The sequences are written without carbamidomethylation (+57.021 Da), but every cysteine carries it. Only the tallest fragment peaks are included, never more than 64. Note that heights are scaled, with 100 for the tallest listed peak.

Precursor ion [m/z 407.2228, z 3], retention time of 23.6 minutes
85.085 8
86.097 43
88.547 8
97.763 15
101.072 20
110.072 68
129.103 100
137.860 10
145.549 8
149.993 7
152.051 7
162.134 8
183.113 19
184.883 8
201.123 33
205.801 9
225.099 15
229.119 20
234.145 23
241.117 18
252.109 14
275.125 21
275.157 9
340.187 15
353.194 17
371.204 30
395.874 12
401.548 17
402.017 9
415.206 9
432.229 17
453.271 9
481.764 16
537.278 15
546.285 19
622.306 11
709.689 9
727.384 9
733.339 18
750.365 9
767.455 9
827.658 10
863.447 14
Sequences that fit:
#1 KEVLQNHHSK: confident, 99%
Mods: none; Molecular formula: C52H86N18O16; Theoretical neutral mass: 1218.6469 Da; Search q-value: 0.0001; Source protein: Protein mono-ADP-ribosyltransferase PARP4 (PARP4, Q9UKK3); Taxon: Homo sapiens; Neutral mass: 1218.647 Da; Stretches of unproven order: N6-H7
Peaks accounted for:
mz,ion
234.145,y2
371.204,y3
622.306,y5
750.365,y6
863.447,y7
432.229,y7²⁺
481.764,y8²⁺
546.285,y9²⁺
537.278,b9²⁺
129.103,y1-H2O
353.194,y3-H2O
733.339,y6-NH3
241.117,b2-NH3
340.187,b3-NH3
453.271,b4-NH3
401.548,parent-NH3³⁺
201.123,internal EV-CO
225.099,internal HS
229.119,internal EV
252.109,internal NH
275.125,internal HH
86.097,Imm-L/I
101.072,Imm-Q
110.072,Imm-H

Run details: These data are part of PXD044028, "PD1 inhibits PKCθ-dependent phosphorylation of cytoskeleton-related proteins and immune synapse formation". organism=Homo sapiens. Proteolytic enzyme: trypsin.